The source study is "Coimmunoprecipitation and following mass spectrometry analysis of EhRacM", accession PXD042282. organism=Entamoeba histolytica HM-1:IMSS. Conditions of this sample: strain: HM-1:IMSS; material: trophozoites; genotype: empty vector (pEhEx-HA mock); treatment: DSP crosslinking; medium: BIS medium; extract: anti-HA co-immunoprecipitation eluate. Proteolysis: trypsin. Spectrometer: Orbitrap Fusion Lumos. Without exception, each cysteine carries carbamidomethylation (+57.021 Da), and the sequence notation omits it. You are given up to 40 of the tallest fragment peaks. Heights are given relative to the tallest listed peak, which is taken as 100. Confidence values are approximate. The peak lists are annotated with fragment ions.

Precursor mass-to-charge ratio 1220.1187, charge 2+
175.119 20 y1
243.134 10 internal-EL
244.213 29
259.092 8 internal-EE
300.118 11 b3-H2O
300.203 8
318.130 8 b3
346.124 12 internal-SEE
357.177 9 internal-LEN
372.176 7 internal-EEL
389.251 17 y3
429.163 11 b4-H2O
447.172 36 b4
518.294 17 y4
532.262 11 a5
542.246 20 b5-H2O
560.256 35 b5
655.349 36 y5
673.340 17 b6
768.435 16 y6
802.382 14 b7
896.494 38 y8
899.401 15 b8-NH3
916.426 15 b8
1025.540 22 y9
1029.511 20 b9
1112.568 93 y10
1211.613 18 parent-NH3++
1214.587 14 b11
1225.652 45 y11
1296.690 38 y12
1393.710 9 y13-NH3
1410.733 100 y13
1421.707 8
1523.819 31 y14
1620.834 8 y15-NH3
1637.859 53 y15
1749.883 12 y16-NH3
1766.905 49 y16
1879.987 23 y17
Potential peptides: {"TSEELLENINAISEGALHETLR": 0.99}
Chemical formula: C103H171N29O39
Calculated monoisotopic mass: 2438.2289 Da
Mass error: -2.5 ppm
Bonds covered: 17 of 21
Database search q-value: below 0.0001
Protein match: Nucleolar protein 56 (EHI_122740, C4M5N2)
Protein positions: 54-75
Species: Entamoeba histolytica
Stretches of unproven order: T1-E3, G15-A16, T20-L21